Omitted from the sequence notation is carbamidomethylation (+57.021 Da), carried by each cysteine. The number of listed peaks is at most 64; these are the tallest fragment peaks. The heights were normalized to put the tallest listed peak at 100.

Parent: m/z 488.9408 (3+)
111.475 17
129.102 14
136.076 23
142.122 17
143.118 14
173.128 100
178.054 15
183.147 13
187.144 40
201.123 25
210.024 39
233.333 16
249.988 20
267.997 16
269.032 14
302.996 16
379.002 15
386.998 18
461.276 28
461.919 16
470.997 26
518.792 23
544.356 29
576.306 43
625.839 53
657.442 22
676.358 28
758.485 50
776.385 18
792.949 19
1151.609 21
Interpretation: ITVN(deam)DYTIKAVAR (high, 99%)
Elemental formula: C65H109N17O21
Calculated mass: 1463.7984 Da
Precursor neutral mass: 1463.801 Da
Ion assignments: y5+ at 544.36; y6+ at 657.44; y7+ at 758.49; y8++ at 461.28; y9++ at 518.79; y10+ at 1151.61; y10++ at 576.31; y11++ at 625.84; y12++ at 676.36; a2+ at 187.14; int. TV-CO at 173.13; int. TV at 201.12; immonium Y at 136.08

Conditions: The study's record names Leishmania tarentolae and Trypanosoma cruzi cruzi. Proteolysis: trypsin. Tandem mass spectra were obtained on Q Exactive.